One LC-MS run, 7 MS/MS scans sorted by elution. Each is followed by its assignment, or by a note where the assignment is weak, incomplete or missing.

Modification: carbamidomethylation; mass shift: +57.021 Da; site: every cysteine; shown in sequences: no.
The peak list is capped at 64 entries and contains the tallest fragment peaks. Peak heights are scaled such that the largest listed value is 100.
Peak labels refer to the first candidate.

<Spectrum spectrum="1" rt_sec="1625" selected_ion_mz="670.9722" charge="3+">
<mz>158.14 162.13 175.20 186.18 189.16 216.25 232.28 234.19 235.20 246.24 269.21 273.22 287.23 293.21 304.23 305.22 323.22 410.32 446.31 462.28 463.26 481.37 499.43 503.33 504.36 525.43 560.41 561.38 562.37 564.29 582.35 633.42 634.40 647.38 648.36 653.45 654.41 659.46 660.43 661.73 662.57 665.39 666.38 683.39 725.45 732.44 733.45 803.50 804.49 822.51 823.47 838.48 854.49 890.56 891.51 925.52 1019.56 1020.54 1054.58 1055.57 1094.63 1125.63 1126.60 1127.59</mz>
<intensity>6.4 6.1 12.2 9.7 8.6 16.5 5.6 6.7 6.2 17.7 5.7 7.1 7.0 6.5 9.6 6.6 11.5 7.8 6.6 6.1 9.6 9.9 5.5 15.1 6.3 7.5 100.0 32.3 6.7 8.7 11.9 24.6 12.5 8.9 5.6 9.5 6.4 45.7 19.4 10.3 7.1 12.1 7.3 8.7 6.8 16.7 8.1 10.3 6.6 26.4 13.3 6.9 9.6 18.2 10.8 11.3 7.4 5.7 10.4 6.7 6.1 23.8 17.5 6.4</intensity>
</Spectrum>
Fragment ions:
b13++ or b7 560.41
b3 246.24
b6 503.33
y1 or b2 175.20
y6 891.51
y15++ 854.49
y7 1019.56
b17++ 838.48
y6++ 446.31
b6 iso1 504.36
y7 iso1 1020.54
Candidates:
1. SSAGAEGGVTSSQPWLCCR with an M+1 precursor, fairly confident
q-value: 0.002
From protein: Uncharacterized protein (Tb08.10K10.740, Q57YR5)
Neutral mass: 2009.895 Da (M+1 peak)
Residues whose order the peaks leave open: S1-A3, A5-E6, G7-S12, P14-C17, C18-R19

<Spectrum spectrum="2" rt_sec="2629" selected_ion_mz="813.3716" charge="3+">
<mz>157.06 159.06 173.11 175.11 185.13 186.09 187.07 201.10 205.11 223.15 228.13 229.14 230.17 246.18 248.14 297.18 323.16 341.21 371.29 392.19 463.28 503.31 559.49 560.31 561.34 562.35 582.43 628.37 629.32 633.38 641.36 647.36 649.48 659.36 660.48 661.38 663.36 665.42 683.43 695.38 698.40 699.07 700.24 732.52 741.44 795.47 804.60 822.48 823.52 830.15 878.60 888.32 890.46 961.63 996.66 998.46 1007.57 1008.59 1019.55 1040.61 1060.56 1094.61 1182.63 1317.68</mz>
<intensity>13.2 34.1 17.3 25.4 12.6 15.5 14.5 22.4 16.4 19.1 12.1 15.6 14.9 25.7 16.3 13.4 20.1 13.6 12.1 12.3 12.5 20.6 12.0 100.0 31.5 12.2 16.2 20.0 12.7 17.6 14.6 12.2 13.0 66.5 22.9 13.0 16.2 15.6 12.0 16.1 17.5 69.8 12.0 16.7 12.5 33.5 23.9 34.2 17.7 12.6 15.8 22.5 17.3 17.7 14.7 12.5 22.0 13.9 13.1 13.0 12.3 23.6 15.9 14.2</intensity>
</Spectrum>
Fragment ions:
b11++ 560.31
y11++ 659.36
b16++ 888.32
b2 201.10
b10 1007.57
a2 173.11
y2 248.14
y6 663.36
y17++ 996.66
y11 1317.68
b10 iso1 1008.59
b4-H2O 341.21
y14++ 830.15
y9 1060.56
Candidates:
1. EAASSAFDNNIEQHMESQTVTK with an M+1 precursor, tentative
2. EAASSAFDN[+0.9840]NIEQHMESQTVTK, doubtful
3. EAASSAFDNN[+0.9840]IEQHMESQTVTK, doubtful
From protein: Kinetoplast-associated protein, putative (Tb08.10K10.440, Q57YV4)
Neutral mass: 2437.093 Da (M+1 peak)

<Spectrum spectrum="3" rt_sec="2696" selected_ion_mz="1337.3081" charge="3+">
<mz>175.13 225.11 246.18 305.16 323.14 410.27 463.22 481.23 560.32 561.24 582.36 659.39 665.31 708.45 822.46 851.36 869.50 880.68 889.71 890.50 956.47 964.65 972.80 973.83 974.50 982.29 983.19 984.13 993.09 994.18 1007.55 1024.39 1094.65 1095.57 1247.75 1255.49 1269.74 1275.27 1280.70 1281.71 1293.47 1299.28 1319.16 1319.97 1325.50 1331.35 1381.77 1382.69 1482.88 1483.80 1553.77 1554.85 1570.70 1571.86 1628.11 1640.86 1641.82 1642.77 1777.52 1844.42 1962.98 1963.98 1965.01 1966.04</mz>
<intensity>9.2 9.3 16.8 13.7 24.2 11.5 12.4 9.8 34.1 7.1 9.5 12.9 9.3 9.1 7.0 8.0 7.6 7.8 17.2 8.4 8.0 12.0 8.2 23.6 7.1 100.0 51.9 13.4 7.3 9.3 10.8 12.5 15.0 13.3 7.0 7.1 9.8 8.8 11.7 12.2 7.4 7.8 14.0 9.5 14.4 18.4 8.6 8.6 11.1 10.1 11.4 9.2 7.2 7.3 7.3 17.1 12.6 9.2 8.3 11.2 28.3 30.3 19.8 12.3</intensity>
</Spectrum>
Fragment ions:
b3 323.14
p-H2O+++ 1331.35
b3-H2O 305.16
b5-H2O 463.22
b4 410.27
y34++ 1844.42
b5 481.23
b6 582.36
b7-H2O 665.31
b19++ 972.80
y7 851.36
b9 956.47
y36+++ 1299.28
b16-H2O iso1 1571.86
b16-H2O 1570.70
Candidates:
1. NAHSATTWSGQYVGGAEARINTQWLLTSGTTEANAW[+31.9898]K, doubtful
2. NAHSATTWSGQYVGGAEARINTQW[+31.9898]LLTSGTTEANAWK, doubtful
The site of the modification is ambiguous.
Neutral mass: 4008.902 Da

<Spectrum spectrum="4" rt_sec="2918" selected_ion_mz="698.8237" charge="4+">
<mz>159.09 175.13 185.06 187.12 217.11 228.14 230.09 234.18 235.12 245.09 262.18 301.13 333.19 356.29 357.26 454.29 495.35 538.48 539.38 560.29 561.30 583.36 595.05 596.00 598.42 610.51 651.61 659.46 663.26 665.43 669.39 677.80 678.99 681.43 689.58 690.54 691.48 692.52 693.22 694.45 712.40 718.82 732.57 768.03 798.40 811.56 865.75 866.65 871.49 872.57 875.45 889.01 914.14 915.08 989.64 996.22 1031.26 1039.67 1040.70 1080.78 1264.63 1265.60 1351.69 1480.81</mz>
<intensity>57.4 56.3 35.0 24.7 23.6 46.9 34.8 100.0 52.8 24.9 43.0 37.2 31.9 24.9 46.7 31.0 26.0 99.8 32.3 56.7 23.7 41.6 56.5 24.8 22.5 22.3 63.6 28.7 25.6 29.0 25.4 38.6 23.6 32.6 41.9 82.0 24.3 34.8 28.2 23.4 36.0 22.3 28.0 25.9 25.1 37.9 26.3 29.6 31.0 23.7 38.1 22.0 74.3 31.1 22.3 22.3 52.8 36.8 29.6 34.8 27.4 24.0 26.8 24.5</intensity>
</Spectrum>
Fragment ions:
a2 234.18
y1 175.13
b2 262.18
y5 583.36
y7 875.45
y6 712.40
b3 333.19
y4 454.29
y10 1264.63
y11 1351.69
y14++ 865.75
b2-NH3 245.09
y12 1480.81
y10 iso1 1265.60
y16++ 996.22
Candidates:
1. NFANGGAVAYPHIQ[+0.9840]SPYEYEEAAHR, tentative
2. NFAN[+0.9840]GGAVAYPHIQSPYEYEEAAHR, tentative
The site of the modification is ambiguous.
From protein: Uncharacterized protein (30M24.380, Q586P5)
Neutral mass: 2791.266 Da

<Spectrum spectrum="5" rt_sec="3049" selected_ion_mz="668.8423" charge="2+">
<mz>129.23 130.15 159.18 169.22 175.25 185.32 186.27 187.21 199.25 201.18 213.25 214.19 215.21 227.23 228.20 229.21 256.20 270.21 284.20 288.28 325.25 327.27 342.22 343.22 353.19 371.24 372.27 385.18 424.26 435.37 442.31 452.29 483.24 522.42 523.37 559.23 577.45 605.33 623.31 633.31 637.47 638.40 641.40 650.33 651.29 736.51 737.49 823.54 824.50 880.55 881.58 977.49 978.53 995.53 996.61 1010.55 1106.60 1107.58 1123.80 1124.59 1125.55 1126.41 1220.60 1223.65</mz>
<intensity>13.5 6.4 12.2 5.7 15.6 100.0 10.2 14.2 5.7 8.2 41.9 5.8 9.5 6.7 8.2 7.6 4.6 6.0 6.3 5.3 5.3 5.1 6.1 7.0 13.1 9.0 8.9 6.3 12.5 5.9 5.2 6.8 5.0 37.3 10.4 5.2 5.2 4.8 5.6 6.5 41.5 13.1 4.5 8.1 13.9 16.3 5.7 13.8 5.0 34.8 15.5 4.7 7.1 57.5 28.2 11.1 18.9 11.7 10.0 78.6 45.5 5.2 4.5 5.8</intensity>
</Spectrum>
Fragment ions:
a2 185.32
y10 1124.59
y9 995.53
y10 iso1 1125.55
b2 213.25
y5 637.47
y4 522.42
y8 880.55
y9 iso1 996.61
y10-H2O 1106.60
y6 736.51
y1 175.25
y8 iso1 881.58
y7 823.54
y5 iso1 638.40
y4 iso1 523.37
y9-NH3 978.53
b3 342.22
y2-H2O 270.21
y3 435.37
y11 1223.65
y6 iso1 737.49
y2 288.28
b3-NH3 325.25
y7 iso1 824.50
y9-H2O 977.49
Candidates:
1. LVEN[+0.9840]GSVDSFLR, fairly confident
From protein: Uncharacterized protein (Tb07.5F10.840, Q57UM3)
Neutral mass: 1335.670 Da
Residues whose order the peaks leave open: none

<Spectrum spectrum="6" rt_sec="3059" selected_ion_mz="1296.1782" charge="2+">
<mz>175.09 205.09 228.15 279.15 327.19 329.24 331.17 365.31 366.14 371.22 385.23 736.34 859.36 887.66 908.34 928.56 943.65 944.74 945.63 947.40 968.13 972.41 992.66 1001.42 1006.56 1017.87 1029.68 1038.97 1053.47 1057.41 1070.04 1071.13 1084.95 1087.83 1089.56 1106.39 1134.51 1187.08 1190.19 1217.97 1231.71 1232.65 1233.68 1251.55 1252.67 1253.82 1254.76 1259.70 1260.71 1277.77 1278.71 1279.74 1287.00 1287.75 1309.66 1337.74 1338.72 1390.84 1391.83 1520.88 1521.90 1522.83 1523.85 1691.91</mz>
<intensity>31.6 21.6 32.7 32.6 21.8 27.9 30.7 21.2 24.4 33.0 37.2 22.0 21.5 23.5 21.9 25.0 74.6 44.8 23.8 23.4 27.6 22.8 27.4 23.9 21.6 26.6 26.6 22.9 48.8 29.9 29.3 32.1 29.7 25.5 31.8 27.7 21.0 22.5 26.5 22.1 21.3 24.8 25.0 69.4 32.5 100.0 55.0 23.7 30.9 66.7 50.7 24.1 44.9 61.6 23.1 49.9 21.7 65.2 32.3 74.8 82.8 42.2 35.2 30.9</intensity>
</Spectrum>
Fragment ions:
y11 1253.82
y12 1390.84
y11 iso1 1254.76
b14 1337.74
y20++ 1053.47
p-H2O++ 1287.00
y3 371.22
y12 iso1 1391.83
y1 175.09
y9 1057.41
y19++ 1017.87
b12 or y21-H2O++ 1087.83
y8 928.56
a14 1309.66
b14 iso1 1338.72
Candidates:
1. TALLSAGNNSGTIHPVELMNAQPVR with an M+1 precursor, leaning
Neutral mass: 2590.342 Da (M+1 peak)

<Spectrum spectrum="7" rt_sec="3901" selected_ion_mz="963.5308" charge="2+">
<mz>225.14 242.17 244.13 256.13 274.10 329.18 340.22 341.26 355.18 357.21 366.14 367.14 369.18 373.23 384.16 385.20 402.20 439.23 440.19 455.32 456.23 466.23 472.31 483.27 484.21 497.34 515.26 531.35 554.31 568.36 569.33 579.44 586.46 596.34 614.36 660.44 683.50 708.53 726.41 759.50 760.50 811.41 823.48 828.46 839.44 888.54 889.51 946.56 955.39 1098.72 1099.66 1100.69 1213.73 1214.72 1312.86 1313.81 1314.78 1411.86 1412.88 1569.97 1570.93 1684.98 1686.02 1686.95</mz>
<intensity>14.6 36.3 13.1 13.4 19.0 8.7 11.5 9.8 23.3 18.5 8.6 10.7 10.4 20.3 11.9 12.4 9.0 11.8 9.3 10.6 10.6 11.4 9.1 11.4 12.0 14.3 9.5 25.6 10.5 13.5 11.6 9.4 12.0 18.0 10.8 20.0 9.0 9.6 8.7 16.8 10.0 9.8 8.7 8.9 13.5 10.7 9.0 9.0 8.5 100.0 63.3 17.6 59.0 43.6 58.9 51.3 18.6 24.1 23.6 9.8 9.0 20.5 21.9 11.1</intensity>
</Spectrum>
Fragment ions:
y10 1098.72
y10 iso1 1099.66
y11 1213.73
y12 1312.86
y12 iso1 1313.81
y11 iso1 1214.72
b2 242.17
y5 531.35
y13 1411.86
y13 iso1 1412.88
y16 iso1 1686.02
y16 1684.98
y3 373.23
y6 660.44
b3 357.21
b6-H2O 596.34
y7 759.50
b2-NH3 225.14
b5-H2O 497.34
a6 586.46
b3-NH3 340.22
b6 614.36
y8 888.54
y7 iso1 760.50
b8-NH3 811.41
y15 1569.97
b5 515.26
y15 iso1 1570.93
b8 828.46
a3 329.18
Candidates:
1. LQN[+0.9840]GTVVDPLEVEGTLIK, confident
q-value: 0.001
From protein: Long-chain-fatty acid-CoA ligase protein, putative (Tb11.02.2070, Q385W8)
Neutral mass: 1925.047 Da
Residues whose order the peaks leave open: L1-Q2, G4-T5, P9-L10, G14-T15, L16-K18

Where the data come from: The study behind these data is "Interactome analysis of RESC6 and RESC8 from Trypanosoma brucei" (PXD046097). organism=Trypanosoma brucei. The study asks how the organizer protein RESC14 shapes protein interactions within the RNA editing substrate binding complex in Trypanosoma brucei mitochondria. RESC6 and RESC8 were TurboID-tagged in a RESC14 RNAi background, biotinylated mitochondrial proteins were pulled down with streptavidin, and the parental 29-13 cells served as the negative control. Biotin labelling (100 µM, 20 min), mitochondrial isolation, streptavidin bead pulldown, SDS-aided on-bead precipitation and trypsin digestion; nano-LC on a 65 cm CSH C18 column, Orbitrap Fusion Lumos, DDA with HCD and ion trap MS2. Sample conditions: strain: procyclic form 29-13; material: mitochondrial extract; extract: streptavidin pulldown of biotinylated proteins; genotype: RESC6-TurboID, RESC14 RNAi. Proteins were subjected to digestion with trypsin. The measurements used Orbitrap Fusion Lumos as the mass spectrometer and HCD for fragmentation. Fragment masses are of low resolution, good to about 0.5 m/z.